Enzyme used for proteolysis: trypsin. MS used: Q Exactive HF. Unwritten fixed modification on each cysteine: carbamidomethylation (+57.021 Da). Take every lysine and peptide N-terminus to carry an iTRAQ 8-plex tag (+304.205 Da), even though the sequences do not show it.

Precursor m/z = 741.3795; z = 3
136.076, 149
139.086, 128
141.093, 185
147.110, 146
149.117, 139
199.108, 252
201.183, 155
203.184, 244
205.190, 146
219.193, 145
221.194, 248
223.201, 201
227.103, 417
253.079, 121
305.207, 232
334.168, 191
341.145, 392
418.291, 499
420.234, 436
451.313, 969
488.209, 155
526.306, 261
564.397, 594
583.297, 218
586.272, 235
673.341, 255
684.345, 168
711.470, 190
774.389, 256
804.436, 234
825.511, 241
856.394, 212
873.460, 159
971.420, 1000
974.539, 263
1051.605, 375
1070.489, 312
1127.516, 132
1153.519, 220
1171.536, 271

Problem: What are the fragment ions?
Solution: 451.31: y1; 564.40: y2; 711.47: y3; 825.51: y4; 1051.61: y6; 526.31: y6++; 420.23: b1; 583.30: b2; 684.35: b3; 856.39: b5; 971.42: b6; 1070.49: b7; 1171.54: b8; 1153.52: b8-H2O; 199.11: int. TP; 227.10: int. PE; 341.15: int. PEN; 488.21: int. PENF; 136.08: immonium Y

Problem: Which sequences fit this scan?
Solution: DYTGDDVTPENFLK (good)